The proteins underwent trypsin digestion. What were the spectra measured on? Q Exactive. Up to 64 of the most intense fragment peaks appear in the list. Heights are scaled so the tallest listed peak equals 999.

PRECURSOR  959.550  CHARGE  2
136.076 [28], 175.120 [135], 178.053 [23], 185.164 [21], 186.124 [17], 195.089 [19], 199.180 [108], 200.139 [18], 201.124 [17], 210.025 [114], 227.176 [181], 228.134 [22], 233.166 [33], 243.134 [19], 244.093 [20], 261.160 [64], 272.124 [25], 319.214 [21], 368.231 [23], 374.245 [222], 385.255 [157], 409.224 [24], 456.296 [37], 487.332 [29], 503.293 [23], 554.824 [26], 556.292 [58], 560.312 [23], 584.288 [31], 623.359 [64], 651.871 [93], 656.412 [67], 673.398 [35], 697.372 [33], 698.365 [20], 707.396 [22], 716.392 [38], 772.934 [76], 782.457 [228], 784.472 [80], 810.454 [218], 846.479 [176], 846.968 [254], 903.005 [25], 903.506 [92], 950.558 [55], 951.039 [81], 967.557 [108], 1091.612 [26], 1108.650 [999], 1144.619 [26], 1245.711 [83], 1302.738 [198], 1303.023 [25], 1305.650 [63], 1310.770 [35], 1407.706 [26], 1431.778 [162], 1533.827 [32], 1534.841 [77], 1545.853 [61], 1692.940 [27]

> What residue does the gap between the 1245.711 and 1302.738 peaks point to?
The residue mass of glycine (G) is 57.021, which matches the gap of 57.027.

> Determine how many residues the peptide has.
Residues: 17.

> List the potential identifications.
IIFLEGHPNLQTVAPLR, 85%

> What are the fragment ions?
1108.650 = y10, 782.457 = a7, 374.245 = b3, 810.454 = b7, 1302.738 = y12, 227.176 = b2, 1431.778 = y13, 385.255 = y3, 175.120 = y1, 199.180 = a2, 651.871 = y12^2+, 1245.711 = y11, 951.039 = prec-NH3^2+, 784.472 = y7, 772.934 = y14^2+, 656.412 = y6, 623.359 = y11^2+, 261.160 = int IF, 950.558 = prec-H2O^2+, 716.392 = y13^2+, 456.296 = y4, 673.398 = b6, 233.166 = int IF-CO, 487.332 = b4, 554.824 = y10^2+, 903.005 = y16^2+, 368.231 = y3-NH3, 228.134 = int NL, 243.134 = int LE, 195.089 = int GH, 200.139 = int NL-CO, 201.124 = int TV

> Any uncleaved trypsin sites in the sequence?
None present.

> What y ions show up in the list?
y1, y3, y4, y6, y7, y10, y11, y12, y13, y14 and y16.